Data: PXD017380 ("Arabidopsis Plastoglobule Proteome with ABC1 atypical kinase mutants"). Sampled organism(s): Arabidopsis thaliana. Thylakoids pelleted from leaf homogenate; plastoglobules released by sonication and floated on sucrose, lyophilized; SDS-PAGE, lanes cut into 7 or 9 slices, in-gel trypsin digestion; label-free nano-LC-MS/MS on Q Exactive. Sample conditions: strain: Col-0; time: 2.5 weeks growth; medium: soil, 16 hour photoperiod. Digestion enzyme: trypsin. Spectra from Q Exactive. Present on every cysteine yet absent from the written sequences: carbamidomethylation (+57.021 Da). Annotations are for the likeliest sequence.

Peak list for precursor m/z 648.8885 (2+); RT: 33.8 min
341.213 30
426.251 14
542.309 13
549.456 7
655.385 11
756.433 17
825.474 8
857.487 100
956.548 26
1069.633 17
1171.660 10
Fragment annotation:
542.309,y5
655.385,y6 +L
756.433,y7 +T
857.487,y8 +T
956.548,y9 +V
1069.633,y10 +L
341.213,b3 +INL
Proposed sequence: INLVTTLQAPAR, probability 0.99
Monoisotopic mass: 1295.7561 Da
Precursor error: +4.9 ppm
Intensity explained: 85%
Cleavages seen: 6 of 11
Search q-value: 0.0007
Cleavage: one end was not made by the enzyme